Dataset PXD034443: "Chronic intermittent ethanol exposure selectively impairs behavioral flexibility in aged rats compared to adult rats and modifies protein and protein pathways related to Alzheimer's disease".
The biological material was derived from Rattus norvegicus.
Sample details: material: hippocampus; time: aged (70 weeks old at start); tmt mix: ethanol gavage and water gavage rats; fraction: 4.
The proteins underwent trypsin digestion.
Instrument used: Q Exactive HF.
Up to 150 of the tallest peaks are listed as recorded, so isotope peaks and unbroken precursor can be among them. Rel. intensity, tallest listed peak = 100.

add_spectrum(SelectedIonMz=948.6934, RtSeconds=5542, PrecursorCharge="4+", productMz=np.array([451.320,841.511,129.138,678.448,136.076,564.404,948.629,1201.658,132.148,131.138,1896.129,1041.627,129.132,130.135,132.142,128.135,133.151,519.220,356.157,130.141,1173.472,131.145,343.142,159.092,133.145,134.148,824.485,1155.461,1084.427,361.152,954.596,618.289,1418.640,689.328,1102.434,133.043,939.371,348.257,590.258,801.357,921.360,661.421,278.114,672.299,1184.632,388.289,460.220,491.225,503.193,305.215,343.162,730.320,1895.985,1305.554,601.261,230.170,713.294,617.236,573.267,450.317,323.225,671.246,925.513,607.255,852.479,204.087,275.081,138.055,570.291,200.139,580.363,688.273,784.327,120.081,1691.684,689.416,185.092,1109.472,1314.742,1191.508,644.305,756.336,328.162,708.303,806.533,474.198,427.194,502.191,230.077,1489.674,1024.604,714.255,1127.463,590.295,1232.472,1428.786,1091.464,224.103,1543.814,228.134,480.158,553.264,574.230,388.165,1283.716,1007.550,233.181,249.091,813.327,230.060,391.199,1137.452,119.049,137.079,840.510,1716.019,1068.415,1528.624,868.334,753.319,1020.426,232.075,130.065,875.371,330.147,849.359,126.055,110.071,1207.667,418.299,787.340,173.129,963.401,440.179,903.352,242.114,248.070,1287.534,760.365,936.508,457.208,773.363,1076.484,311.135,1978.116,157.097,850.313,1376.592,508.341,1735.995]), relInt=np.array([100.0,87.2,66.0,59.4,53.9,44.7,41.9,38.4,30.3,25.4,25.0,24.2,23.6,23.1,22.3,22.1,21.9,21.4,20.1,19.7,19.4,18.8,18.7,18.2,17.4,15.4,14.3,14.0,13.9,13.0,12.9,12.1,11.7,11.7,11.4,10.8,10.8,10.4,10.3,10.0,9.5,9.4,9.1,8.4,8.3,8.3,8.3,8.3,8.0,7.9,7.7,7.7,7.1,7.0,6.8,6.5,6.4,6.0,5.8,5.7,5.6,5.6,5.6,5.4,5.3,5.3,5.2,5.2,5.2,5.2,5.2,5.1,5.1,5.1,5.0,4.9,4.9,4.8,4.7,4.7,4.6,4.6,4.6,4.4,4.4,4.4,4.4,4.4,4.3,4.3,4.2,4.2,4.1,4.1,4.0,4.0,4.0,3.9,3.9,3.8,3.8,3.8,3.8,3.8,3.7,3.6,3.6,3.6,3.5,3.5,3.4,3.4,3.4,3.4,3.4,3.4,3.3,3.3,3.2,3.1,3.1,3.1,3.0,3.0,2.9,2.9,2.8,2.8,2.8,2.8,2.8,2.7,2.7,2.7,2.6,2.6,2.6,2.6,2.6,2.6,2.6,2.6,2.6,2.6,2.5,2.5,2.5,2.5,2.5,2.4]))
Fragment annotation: 451.320 = y1 +K[TMTpro] | 564.404 = y2 +L | 678.448 = y3 +N | 841.511 = y4 +Y | 954.596 = y5 +I | 1041.627 = y6 +S | 1201.658 = y7 +C[Carbamidomethyl] | 1314.742 = y8 +I | 1428.786 = y9 +N | 1543.814 = y10 +D | 361.152 = b3 +SSW | 460.220 = b4 +V | 607.255 = b5 +M[Oxidation] | 708.303 = b6 +T | 868.334 = b7 +C[Carbamidomethyl] | 939.371 = b8 +A | 1102.434 = b9 +Y | 1173.472 = b10 +A | 1528.624 = b14 | 1691.684 = b15 +Y | 661.421 = y3-NH3 | 824.485 = y4-NH3 | 1024.604 = y6-NH3 | 1184.632 = y7-NH3 | 343.142 = b3-H2O | 644.305 = b6-CH4SO | 875.371 = b8-CH4SO | 921.360 = b8-H2O | 1084.427 = b9-H2O | 1109.472 = b10-CH4SO | 1155.461 = b10-H2O | 157.097 = int PS-CO | 185.092 = int PS | 200.139 = int NI-CO | 224.103 = int PSG-H2O | 228.134 = int NI | 230.060 = int C[Carbamidomethyl]S-H2O | 230.077 = int DN | 232.075 = int C[Carbamidomethyl]A | 242.114 = int PSG | 248.070 = int C[Carbamidomethyl]S | 249.091 = int M[Oxidation]T | 275.081 = int C[Carbamidomethyl]GG | 278.114 = int NY | 343.162 = int LDN | 356.157 = int PSGN | 388.165 = int NIC[Carbamidomethyl] | 391.199 = int IYN | 480.158 = int M[Oxidation]TC[Carbamidomethyl]A | 503.193 = int DNIC[Carbamidomethyl] | 519.220 = int PSGNY | 618.289 = int PSGNYV | 133.043 = imm C(cam) | 136.076 = imm Y | 159.092 = imm W | 305.215 = whole tag | 128.135 = reporter | 129.132 = reporter | 129.138 = reporter | 130.135 = reporter | 130.141 = reporter | 131.138 = reporter | 131.145 = reporter | 132.142 = reporter | 132.148 = reporter | 133.145 = reporter | 133.151 = reporter | 134.148 = reporter | 137.079 = imm Y 13C
Possible sequences:
1. SSWVM[Oxidation]TC[Carbamidomethyl]AYAPSGNYVAC[Carbamidomethyl]GGLDNIC[Carbamidomethyl]SIYNLK[TMTpro] (confidence 99%)
Elemental formula: C158[13C]7H252N40[15N]2O52S4; Monoisotopic mass: 3790.7424 Da; Bond coverage: 20 of 30; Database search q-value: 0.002